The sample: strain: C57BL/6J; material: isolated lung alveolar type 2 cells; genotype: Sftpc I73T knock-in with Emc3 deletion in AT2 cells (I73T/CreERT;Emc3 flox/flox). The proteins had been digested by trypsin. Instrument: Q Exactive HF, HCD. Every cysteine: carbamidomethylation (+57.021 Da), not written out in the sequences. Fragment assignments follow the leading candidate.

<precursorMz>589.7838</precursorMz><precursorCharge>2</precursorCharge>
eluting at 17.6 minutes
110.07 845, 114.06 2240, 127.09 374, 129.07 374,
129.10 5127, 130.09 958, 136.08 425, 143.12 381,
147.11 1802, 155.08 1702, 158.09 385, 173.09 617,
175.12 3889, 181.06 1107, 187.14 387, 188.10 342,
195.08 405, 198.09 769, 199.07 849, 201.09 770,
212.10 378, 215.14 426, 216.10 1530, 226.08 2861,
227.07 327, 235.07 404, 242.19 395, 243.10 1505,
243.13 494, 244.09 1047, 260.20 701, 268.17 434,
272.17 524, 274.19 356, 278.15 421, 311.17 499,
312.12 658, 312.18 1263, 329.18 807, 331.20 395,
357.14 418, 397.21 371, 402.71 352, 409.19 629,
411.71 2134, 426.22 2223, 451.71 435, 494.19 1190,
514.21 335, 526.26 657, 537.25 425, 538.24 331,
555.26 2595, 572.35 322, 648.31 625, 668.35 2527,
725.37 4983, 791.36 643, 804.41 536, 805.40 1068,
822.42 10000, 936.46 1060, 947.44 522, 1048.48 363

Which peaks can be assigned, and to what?
175.12 y1 +R | 312.18 y2 +H | 426.22 y3 +N | 555.26 y4 +E | 668.35 y5 +L | 725.37 y6 +G | 822.42 y7 +P | 411.71 y7^2 | 936.46 y8 +N | 114.06 b1 +[+42.0106]-A | 243.10 b2 +E | 357.14 b3 +N | 158.09 y1-NH3 | 409.19 y3-NH3 | 537.25 y4-H2O | 538.24 y4-NH3 | 804.41 y7-H2O | 805.40 y7-NH3 | 402.71 y7-H2O^2 | 1048.48 y9-NH3 | 494.19 b5-NH3 | 127.09 internal PG-CO | 155.08 internal PG | 212.10 internal NP | 215.14 internal LE-CO | 216.10 internal EN-CO | 226.08 internal EN-H2O | 243.13 internal LE | 244.09 internal EN | 268.17 internal PGL | 397.21 internal PGLE | 648.31 internal PGLENH | 110.07 immonium H

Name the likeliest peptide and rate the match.
[+42.0106]-AENPGLENHR, 0.99

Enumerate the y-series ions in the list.
y1, y2, y3, y4, y5, y6, y7 and y8.

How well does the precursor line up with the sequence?
The calculated m/z equals 589.7811; accordingly, the error equals +4.6 ppm.

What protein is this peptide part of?
Importin subunit alpha-4 (Kpna3, O35344), residues 2 to 11.